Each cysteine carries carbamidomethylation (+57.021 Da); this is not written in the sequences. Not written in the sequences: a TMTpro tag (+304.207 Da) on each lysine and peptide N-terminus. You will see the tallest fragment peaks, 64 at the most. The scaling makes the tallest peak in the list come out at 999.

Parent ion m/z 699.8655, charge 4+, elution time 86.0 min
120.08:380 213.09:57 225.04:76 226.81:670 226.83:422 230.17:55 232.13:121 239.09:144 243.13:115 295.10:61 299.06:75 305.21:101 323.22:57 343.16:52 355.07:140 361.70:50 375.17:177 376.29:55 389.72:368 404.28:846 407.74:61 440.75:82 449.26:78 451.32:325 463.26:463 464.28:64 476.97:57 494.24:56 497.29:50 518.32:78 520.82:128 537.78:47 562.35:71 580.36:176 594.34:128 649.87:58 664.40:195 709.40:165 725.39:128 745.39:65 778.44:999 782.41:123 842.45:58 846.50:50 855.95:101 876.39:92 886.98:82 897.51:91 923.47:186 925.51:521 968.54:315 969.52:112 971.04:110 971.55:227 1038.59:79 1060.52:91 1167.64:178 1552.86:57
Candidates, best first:
1) ALSHTLLM[Oxidation]FDNFYDVEEK, 0.99
Chemical formula: C115[13C]14H196N24[15N]4O38S
Monoisotopic mass: 2795.4337 Da
Mass error: -0.3 ppm
Bond coverage: 10 of 17
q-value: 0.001
Measured neutral mass: 2795.433 Da
Peaks accounted for: 451.32 is y_1, 580.36 is y_2, 709.40 is y_3, 407.74 is b_5++, 464.28 is b_6++, 520.82 is b_7++, 594.34 is b_8++, 725.39 is b_10++, 782.41 is b_11++, 855.95 is b_12++, 562.35 is y_2-H2O, 120.08 is imm(F), 305.21 is whole tag

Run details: The protease here was trypsin. Acquisition was done on Orbitrap Fusion Lumos.